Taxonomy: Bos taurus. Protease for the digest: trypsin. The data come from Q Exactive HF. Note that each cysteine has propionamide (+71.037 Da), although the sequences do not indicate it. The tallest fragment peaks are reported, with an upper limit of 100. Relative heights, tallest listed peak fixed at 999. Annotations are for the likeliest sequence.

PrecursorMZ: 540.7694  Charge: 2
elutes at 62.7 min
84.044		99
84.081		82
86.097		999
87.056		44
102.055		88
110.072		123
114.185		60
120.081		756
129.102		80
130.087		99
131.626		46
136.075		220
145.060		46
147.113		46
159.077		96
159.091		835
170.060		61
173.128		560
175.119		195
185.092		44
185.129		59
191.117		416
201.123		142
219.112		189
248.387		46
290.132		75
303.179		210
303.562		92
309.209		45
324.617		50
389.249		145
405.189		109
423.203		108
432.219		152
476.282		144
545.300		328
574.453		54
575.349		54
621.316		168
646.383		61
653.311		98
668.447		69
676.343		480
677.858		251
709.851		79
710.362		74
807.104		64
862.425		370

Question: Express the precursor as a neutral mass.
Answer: The expression (m/z − 1.00728) × 2 evaluates to 1079.524 Da.

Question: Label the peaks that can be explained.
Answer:
mz,ion
175.119,y1
303.179,y2
432.219,y3
545.300,y4
676.343,y5
862.425,y6
219.112,b2
405.189,b3
423.203,y6-NH3 2+
191.117,a2
84.044,imm. E-H2O
86.097,imm. L/I
102.055,imm. E
120.081,imm. F
159.091,imm. W

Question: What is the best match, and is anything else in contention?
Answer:
  FAWMIEQR - secure
Likely co-fragmented peptide: TTDYAFEM[+15.9949]AVSTIR, 3+, precursor 540.92. Ions: y3 389.249, y4 476.282, y5 575.349, y6 646.383